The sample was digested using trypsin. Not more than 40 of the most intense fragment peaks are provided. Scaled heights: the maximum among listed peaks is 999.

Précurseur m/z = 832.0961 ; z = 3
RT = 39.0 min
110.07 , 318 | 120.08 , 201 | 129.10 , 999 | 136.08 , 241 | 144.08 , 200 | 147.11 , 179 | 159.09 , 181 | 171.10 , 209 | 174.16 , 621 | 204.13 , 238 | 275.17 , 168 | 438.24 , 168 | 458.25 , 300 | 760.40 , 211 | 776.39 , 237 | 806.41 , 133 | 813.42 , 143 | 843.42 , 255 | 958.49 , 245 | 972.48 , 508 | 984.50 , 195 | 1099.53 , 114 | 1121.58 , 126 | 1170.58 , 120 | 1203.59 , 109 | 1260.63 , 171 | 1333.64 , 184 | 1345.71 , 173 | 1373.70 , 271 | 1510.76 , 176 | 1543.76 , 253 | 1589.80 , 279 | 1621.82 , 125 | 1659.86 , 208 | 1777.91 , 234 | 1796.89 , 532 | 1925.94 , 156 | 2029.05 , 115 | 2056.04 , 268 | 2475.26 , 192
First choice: LREETFIANEGLHTGQFIYAGK
Certainty: confident, 99%
Elemental formula: C113H172N30O34
Explained intensity: 52%
Bond coverage: 12 of 21
Peaks accounted for: 110.07 (Imm-H), 120.08 (Imm-F), 129.10 (y1-H2O), 136.08 (Imm-Y), 147.11 (y1), 204.13 (y2), 275.17 (y3), 438.24 (y4), 776.39 (b6), 806.41 (b14^2), 972.48 (b17^2), 1121.58 (y10), 1203.59 (b10), 1260.63 (b11), 1345.71 (a12), 1373.70 (b12), 1510.76 (b13), 1796.89 (b16), 1925.94 (b17-H2O)